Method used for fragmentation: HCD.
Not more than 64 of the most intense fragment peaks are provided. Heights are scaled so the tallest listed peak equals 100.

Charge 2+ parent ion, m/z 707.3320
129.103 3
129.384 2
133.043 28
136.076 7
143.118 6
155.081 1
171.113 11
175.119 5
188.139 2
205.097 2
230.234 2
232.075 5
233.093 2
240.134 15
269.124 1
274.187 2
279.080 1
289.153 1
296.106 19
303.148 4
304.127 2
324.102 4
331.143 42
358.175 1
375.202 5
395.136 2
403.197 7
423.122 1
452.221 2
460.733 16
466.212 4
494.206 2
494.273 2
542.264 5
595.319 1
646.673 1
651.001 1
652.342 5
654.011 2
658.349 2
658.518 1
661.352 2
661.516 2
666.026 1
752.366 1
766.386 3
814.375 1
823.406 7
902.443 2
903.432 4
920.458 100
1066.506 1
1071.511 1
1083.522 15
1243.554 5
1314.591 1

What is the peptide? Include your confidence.
VAC[+57.0215]YPGNGTGYVR [0.99]

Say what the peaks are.
133.043 -> immonium C(cam) | 136.076 -> immonium Y | 143.118 -> a2 | 155.081 -> PG internal | 171.113 -> b2 | 175.119 -> y1 | 232.075 -> AC[+57.0215] internal | 269.124 -> PGN internal | 274.187 -> y2 | 296.106 -> C[+57.0215]Y-CO internal | 303.148 -> a3 | 324.102 -> C[+57.0215]Y internal | 331.143 -> b3 | 395.136 -> AC[+57.0215]Y internal | 403.197 -> y8-H2O^2 | 452.221 -> y9-NH3^2 | 460.733 -> y9^2 | 466.212 -> a4 | 494.206 -> b4 | 494.273 -> y4 | 542.264 -> y10^2 | 595.319 -> y5 | 652.342 -> y6 | 766.386 -> y7 | 823.406 -> y8 | 902.443 -> y9-H2O | 903.432 -> y9-NH3 | 920.458 -> y9 | 1083.522 -> y10 | 1243.554 -> y11 | 1314.591 -> y12

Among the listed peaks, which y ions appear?
y1, y2, y4, y5, y6, y7, y8, y9, y10, y11 and y12.

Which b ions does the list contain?
b2, b3 and b4.

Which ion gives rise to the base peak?
For m/z 920.458, the assignment is y9: the last 9 residues (PGNGTGYVR), charge 1+.